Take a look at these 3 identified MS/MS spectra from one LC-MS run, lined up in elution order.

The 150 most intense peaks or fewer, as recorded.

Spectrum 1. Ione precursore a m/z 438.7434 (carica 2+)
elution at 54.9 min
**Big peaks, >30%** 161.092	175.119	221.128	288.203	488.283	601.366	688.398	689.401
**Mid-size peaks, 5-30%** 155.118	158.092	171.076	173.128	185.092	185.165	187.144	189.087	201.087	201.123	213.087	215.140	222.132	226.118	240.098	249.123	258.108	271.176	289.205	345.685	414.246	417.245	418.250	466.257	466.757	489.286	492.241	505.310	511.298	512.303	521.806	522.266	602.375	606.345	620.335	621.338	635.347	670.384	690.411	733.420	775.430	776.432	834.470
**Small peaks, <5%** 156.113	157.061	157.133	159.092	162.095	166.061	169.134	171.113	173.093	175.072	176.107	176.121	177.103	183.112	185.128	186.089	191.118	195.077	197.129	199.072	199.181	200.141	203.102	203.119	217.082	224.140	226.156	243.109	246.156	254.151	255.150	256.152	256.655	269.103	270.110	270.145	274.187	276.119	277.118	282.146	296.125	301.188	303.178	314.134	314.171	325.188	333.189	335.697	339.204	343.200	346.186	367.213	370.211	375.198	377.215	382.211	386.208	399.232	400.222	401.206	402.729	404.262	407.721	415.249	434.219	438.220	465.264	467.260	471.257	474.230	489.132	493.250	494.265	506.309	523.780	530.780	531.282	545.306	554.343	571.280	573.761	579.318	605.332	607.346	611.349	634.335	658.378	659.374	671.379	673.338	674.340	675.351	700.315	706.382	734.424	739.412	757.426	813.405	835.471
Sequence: TSSLAELR (secure, 99%)
Precursor error: +1.1 ppm | Matched intensity: 58% | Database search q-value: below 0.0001 | Stretches of unproven order: none
Fragment assignments:
internal-SS-H2O 157.061
internal-LA-CO 157.133
y1-NH3 158.092
a2 161.092
a2 isotope 162.095
b2-H2O 171.076
internal-AE-CO 173.093
internal-SL-CO 173.128
internal-SS 175.072
y1 175.119
y1 isotope 176.121
internal-SL-H2O 183.112
internal-LA 185.128
b2 189.087
internal-AE 201.087
internal-SL 201.123
b3-H2O 258.108
y2-NH3 271.176
b3 276.119
y2 288.203
y2 isotope 289.205
y5++ 301.188
internal-LAE 314.171
y6-H2O++ 335.697
y3-H2O 399.232
y3-NH3 400.222
y3 417.245
y3 isotope 418.250
y4-NH3 471.257
y4 488.283
y4 isotope 489.286
y5 601.366
y5 isotope 602.375
y6-H2O 670.384
y6 688.398
y6 isotope 689.401
y7-H2O 757.426
y7 775.430
y7 isotope 776.432
Apparently also in the isolation window: TFETTLDTTRK/3 at m/z 438.23, with b2 249.123, y3 404.262, y4 505.310, y5 620.335, y6 733.420, y7 834.470

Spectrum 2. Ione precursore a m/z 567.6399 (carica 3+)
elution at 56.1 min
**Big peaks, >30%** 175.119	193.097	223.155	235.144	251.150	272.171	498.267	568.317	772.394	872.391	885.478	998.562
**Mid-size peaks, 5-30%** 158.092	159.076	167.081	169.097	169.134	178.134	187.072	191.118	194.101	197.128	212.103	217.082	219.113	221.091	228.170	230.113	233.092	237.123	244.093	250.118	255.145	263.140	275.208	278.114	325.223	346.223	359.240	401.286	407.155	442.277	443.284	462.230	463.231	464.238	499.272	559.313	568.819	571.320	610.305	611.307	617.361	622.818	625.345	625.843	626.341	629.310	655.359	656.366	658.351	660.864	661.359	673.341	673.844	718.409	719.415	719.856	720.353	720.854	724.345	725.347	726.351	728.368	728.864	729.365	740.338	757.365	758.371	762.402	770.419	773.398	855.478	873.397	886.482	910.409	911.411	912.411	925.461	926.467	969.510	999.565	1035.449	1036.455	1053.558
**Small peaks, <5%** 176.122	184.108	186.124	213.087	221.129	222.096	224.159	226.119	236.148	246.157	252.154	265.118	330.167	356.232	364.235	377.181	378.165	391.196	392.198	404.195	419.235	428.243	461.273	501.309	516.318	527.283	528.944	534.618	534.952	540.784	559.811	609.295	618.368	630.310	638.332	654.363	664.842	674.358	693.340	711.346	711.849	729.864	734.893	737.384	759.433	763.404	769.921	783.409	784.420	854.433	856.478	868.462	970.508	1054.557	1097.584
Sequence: VKQTFQNHTTDLIR (probable, 90%)
Precursor error: -1.6 ppm | Matched intensity: 16% | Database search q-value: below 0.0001 | Stretches of unproven order: none
Fragment assignments:
y1-NH3 158.092
y1 175.119
y1 isotope 176.122
b2 228.170
b3 356.232
y3 401.286
y7-H2O++ 419.235
y7++ 428.243
y4 516.318
y13+++ 534.618
y13+++ isotope 534.952
y9-NH3++ 540.784
y5 617.361
y5 isotope 618.368
y10++ 622.818
y11-NH3++ 664.842
y11++ 673.341
y11++ isotope 673.844
y6 718.409
y6 isotope 719.415
y12-H2O++ 728.368
y12-NH3++ 728.864
y12-NH3++ isotope 729.365
y12-NH3++ 2nd isotope 729.864
y12++ 737.384
y7 855.478
y7 isotope 856.478
y8 969.510
y8 isotope 970.508
y9 1097.584
Apparently also in the isolation window: HLLNSPDIAR/2 at m/z 568.31, with y2 246.157, b2 251.150, y3 359.240, b3 364.235, y5 571.320, y6 658.351, y7 772.394, y8 885.478, y9 998.562

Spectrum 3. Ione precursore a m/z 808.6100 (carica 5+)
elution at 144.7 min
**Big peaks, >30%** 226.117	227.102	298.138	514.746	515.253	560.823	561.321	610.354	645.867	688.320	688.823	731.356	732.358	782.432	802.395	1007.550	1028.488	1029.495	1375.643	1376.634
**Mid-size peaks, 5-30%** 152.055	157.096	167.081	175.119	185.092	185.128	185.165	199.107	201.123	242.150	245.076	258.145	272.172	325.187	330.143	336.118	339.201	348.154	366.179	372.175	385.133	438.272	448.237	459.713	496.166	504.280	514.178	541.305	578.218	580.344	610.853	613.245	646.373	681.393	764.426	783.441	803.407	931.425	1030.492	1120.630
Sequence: LPNISASVPQLVAAIEELQNQGYDIPSYPEAPATDAEK (probable, 90%)
Precursor error: +0.7 ppm | Matched intensity: 75% | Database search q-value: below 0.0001 | Stretches of unproven order: L1-N3, S5-V8, P9-Q10, V12-I25, P26-Y28, P32-K38
Fragment assignments:
internal-PS-CO 157.096
internal-PS-H2O 167.081
internal-PS 185.092
internal-AI 185.128
internal-PE-CO 199.107
internal-IS 201.123
internal-PQ 226.117
internal-PE 227.102
internal-QL 242.150
y2-H2O 258.145
internal-PEA 298.138
b3 325.187
internal-PSY-H2O 330.143
internal-GYD 336.118
internal-PQL 339.201
internal-PSY 348.154
y7++ 366.179
internal-IEE 372.175
b4 438.272
y10++ 514.746
y10++ isotope 515.253
internal-PQLVAA 580.344
y13++ 688.320
y13++ isotope 688.823
y7 731.356
y7 isotope 732.358
b8-H2O 764.426
b8 782.432
b8 isotope 783.441
y8 802.395
y9 931.425
b10 1007.550
y10 1028.488
y10 isotope 1029.495
y10 2nd isotope 1030.492
b11 1120.630
y13 1375.643
y13 isotope 1376.634

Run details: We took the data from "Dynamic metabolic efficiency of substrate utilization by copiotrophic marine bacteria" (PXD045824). Species listed for the study: Alteromonas macleodii and Ruegeria pomeroyi DSS-3. Sample details: strain: DSS-3; material: cells; medium: acetate. Proteins were cut into peptides with trypsin. The data come from Orbitrap Fusion.